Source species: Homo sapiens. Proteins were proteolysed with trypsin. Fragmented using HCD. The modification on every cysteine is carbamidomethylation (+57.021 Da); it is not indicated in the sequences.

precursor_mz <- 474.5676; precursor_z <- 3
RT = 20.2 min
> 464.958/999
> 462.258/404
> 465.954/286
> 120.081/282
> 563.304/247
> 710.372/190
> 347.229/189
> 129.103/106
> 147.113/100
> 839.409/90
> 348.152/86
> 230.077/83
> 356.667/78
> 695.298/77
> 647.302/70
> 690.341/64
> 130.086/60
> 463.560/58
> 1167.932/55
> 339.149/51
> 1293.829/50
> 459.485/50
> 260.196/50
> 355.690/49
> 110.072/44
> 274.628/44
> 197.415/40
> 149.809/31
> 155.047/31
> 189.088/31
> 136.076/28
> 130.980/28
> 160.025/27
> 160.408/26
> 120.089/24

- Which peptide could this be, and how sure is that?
    KTHSEEFTN[Deamidated]SLK - 0.99

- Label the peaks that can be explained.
  - y1, 147.11
- y2, 260.20
- y3, 347.23
- y4, 462.26
- y5, 563.30
- y6, 710.37
- y6++, 355.69
- y7, 839.41
- y11++, 647.30
- b6++, 356.67
- y1-H2O, 129.10
- y1-NH3, 130.09
- b6-NH3, 695.30
- b6-NH3++, 348.15
- imm. H, 110.07
- imm. F, 120.08